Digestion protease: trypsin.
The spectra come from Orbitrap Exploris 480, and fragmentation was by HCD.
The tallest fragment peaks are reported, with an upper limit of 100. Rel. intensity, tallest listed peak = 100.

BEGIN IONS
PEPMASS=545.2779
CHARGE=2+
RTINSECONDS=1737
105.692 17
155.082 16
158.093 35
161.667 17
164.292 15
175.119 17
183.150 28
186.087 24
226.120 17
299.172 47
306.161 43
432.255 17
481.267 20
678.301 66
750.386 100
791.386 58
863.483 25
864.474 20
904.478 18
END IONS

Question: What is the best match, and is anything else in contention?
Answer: NALIWADMR
Confidence: secure, 99%

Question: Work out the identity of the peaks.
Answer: 158.093 a2 | 175.119 y1 | 186.087 b2 | 299.172 b3 | 306.161 y2 | 678.301 y5 | 791.386 y6 | 904.478 y7

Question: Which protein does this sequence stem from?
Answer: Xylulose kinase (xylB, A0A4P9C467), residues 95 to 103.

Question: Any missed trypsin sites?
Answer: None were missed.

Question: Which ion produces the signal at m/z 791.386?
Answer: The signal at m/z 791.386 corresponds to y6, namely the last 6 residues (IWADMR), charge 1+.